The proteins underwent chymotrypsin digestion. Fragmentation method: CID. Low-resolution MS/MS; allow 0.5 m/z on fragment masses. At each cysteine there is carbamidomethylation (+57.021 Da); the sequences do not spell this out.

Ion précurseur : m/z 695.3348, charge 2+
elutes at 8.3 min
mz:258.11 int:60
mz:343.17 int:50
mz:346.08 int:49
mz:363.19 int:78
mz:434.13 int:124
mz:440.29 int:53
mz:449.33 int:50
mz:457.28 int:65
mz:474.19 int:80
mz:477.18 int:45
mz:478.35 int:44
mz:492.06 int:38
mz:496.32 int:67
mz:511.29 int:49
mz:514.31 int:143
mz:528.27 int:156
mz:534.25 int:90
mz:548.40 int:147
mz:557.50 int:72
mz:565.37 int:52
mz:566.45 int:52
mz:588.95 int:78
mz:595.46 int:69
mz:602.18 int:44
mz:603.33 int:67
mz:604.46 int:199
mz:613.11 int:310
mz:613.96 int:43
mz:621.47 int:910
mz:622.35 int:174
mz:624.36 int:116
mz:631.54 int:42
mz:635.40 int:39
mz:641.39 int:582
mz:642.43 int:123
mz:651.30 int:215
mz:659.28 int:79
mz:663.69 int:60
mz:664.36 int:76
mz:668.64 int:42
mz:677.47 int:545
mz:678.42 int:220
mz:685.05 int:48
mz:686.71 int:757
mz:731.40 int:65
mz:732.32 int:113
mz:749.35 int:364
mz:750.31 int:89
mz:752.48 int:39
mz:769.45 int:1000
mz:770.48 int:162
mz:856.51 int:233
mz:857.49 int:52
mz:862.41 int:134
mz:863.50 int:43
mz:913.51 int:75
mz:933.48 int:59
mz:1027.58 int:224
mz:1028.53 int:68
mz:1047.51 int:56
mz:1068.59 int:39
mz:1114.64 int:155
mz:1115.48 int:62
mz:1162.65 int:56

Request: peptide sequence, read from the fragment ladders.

The precursor, m/z 695.3348 with charge state 2+, has neutral mass 1388.655 Da.

y ladder, starting at 19.018 for water plus a proton, read from the C-terminus:
y ion 363.19: +344.17 = residues not identified by this step
y ion 477.18: +113.99 = N
y ion 534.25: +57.07 = G
y ion 621.47: +87.22 = S
y ion 749.35: +127.88 = K/Q
y ion 862.41: +113.06 = L/I
y ion 933.48: +71.07 = A
y ion 1047.51: +114.03 = N
y ion 1162.65: +115.14 = D
Gap between the last y ion and the whole peptide (MH+): 227.01 = tentatively A + R, or K/Q + V, or L/I + N, order unknown

b series, read from the N-terminus, beginning at a proton (1.007):
b ion 343.17: +342.16 = tentatively R + W, order unknown
b ion 457.28: +114.11 = N
b ion 528.27: +70.99 = A
b ion 641.39: +113.12 = L/I
b ion 769.45: +128.06 = K/Q
b ion 856.51: +87.06 = S
b ion 913.51: +57.00 = G
b ion 1027.58: +114.07 = N
b ion 1114.64: +87.06 = S
Between the last b ion and the whole peptide (MH+ - H2O): 257.01 = tentatively A + W, or C(+57.02) + P, or E + K/Q, or R + T, order unknown

Putting the steps together: (227.01 Da)DNAL(K/Q)SGNS(257.01 Da). This is not a full sequence. Leu and Ile weigh the same, so both are written L.

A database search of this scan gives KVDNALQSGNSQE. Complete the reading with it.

227.01 = KV (calculated 227.163)
257.01 = QE (calculated 257.101)
Its calculated mass is 1388.653 Da, and the precursor gives 1388.655.

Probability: 0.99
Ions assigned: {"363.19": "y3", "477.18": "y4", "534.25": "y5", "621.47": "y6", "749.35": "y7", "862.41": "y8", "933.48": "y9", "1047.51": "y10", "1162.65": "y11", "343.17": "b3", "457.28": "b4", "528.27": "b5", "641.39": "b6", "769.45": "b7", "856.51": "b8", "913.51": "b9", "1027.58": "b10", "514.31": "b10++", "1114.64": "b11", "258.11": "y2-H2O", "346.08": "y3-NH3", "603.33": "y6-H2O", "731.40": "y7-H2O", "732.32": "y7-NH3", "440.29": "b4-NH3", "511.29": "b5-NH3", "624.36": "b6-NH3", "752.48": "b7-NH3", "686.71": "prec-H2O++", "622.35": "y6 M+1", "642.43": "b6 M+1", "750.31": "y7 M+1", "770.48": "b7 M+1", "857.49": "b8 M+1", "863.50": "y8 M+1", "1028.53": "b10 M+1", "1115.48": "b11 M+1"}